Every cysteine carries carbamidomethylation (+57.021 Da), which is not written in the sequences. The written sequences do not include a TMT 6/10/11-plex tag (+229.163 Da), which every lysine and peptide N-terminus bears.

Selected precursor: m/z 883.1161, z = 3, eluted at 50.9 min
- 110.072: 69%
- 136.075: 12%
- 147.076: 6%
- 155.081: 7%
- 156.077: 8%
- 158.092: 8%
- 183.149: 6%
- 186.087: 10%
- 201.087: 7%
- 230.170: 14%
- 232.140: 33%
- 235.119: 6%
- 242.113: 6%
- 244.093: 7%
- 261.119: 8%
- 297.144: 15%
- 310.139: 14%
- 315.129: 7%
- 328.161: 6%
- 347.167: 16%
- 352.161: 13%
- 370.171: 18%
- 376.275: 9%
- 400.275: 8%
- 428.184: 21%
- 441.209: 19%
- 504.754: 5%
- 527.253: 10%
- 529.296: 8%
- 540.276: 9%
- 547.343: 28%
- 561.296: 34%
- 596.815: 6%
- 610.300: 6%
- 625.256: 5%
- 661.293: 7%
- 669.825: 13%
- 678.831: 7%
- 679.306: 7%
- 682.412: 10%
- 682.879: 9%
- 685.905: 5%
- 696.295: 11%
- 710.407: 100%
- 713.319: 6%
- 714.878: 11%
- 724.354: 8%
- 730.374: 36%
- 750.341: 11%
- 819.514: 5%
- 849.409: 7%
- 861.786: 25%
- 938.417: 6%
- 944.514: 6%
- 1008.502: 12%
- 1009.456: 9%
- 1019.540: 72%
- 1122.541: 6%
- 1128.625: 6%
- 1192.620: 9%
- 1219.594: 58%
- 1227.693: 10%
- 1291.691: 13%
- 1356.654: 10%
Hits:
- AEFM[+15.9949]LGNIAVHPLALEAYDN[+0.9840]GR, 99%
Elemental formula: C115[13C]4H184N29[15N]O36S | Monoisotopic mass: 2646.3315 Da | Share of listed intensity explained: 39% | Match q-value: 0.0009 | From protein: Phosphoenolpyruvate synthase (DQK91_06945, A0A6P1ZK04) | Position in protein: 631-652 | Measured neutral mass: 2646.326 Da
Peaks accounted for: 110.072 -> imm(H), 136.075 -> imm(Y), 158.092 -> y1-NH3, 230.170 -> whole tag, 232.140 -> y2, 347.167 -> y3, 610.300 -> y11(2+), 625.256 -> y5, 669.825 -> y12-H2O(2+), 678.831 -> y12(2+), 696.295 -> y6, 714.878 -> b11(2+), 724.354 -> b4, 861.786 -> parent-CH4SO(3+), 938.417 -> y8, 1008.502 -> b7, 1009.456 -> y9, 1122.541 -> y10, 1128.625 -> b9-CH4SO, 1192.620 -> b9, 1219.594 -> y11, 1227.693 -> b10-CH4SO, 1291.691 -> b10, 1356.654 -> y12

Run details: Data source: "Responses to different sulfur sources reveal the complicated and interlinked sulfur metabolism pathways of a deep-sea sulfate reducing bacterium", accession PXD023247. The sample comes from Oceanidesulfovibrio marinus. Recorded for this sample: run type: fraction series; strain: CS1; material: cells. Proteins were digested with trypsin. Instrument = Q Exactive Plus; fragmentation = HCD.